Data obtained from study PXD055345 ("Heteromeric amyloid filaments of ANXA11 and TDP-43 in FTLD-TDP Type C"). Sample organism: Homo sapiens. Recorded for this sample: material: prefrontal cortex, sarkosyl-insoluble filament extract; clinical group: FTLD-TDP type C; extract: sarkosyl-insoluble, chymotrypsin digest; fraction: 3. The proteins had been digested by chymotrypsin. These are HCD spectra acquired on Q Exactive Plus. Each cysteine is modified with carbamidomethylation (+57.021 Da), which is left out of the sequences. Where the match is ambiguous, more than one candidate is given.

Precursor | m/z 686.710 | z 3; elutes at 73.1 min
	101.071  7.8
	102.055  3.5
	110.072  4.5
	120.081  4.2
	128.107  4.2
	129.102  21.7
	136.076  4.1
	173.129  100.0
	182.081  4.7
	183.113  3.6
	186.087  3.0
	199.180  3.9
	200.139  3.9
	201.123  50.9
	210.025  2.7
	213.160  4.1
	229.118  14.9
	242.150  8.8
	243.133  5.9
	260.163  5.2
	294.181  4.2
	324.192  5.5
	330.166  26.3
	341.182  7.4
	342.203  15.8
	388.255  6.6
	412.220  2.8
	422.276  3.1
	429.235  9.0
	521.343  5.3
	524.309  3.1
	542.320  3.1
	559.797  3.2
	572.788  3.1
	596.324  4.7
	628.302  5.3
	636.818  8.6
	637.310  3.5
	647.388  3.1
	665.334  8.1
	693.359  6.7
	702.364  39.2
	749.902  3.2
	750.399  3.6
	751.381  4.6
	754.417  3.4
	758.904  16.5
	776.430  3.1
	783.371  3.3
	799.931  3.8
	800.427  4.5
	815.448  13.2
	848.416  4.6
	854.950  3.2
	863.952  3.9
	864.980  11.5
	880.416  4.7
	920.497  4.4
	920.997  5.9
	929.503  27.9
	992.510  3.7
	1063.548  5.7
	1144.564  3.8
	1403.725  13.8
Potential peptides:
1. TVEVLLPDKASEEKMKQL	almost certain
Modifications: none; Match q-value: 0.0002; Source protein: SEC14-like protein 2 (SEC14L2, O76054); Position in protein: 380-397
Identified fragments:
- y(2)+ +QL, 260.163
- y(3)+ +K, 388.255
- y(5)+ +KM, 647.388
- y(6)+ +E, 776.430
- y(8)+ +SE, 992.510
- y(9)+ +A, 1063.548
- y(10)++ +K, 596.324
- y(12)+ +PD, 1403.725
- y(12)++, 702.364
- y(13)++ +L, 758.904
- y(14)++ +L, 815.448
- y(15)++ +V, 864.980
- y(16)++ +E, 929.503
- b(2)+ +TV, 201.123
- b(3)+ +E, 330.166
- b(4)+ +V, 429.235
- b(5)+ +L, 542.320
- y(2)-H2O+, 242.150
- y(2)-NH3+, 243.133
- y(12)-H2O++, 693.359
- y(13)-H2O++, 749.902
- y(13)-NH3++, 750.399
- y(16)-H2O++, 920.497
- y(16)-NH3++, 920.997
- b(2)-H2O+, 183.113
- b(5)-H2O+, 524.309
- a(2)+, 173.129
- KA internal, 200.139
- VL internal, 213.160
- VE internal, 229.118
- EVL-H2O internal, 324.192
- PDK internal, 341.182
- EVL internal, 342.203
- PDKA internal, 412.220
- imm(Q), 101.071
- imm(E), 102.055